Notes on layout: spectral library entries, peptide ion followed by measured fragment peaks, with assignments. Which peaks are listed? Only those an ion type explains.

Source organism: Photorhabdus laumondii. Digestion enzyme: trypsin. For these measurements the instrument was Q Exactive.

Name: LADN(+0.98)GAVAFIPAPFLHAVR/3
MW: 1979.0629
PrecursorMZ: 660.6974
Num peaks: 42
141.102 55 PA-CO internal
157.134 139 a2
169.097 67 PA internal
171.113 27 AV internal
175.119 41 y1
185.129 110 b2
191.118 34 AF-CO internal
217.134 30 PF-CO internal
219.113 80 AF internal
228.135 25 GAV internal
242.150 24 AVA internal
244.093 80 N(+0.98)GA internal
245.129 36 PF internal
288.083 53 DN(+0.98)G internal
299.172 22 GAVA internal
300.155 46 b3
318.182 74 VAF internal
332.198 24 AFI internal
343.162 38 N(+0.98)GAV internal
345.226 30 y3
359.120 88 ADN(+0.98)G internal
415.182 28 b4
420.249 347 y7++
454.193 21 b5-H2O
455.767 39 y8++
472.204 17 b5
482.284 67 y4
504.294 191 y9++
543.243 47 b6
560.836 41 y10++
595.368 53 y5
642.309 38 b7
713.347 68 b8
742.436 43 y6
839.490 308 y7
860.414 49 b9
910.526 72 y8
990.556 29 y9-NH3
1007.580 999 y9
1120.663 64 y10
1267.732 45 y11
1338.768 40 y12
Confidence in the match: strong, 95%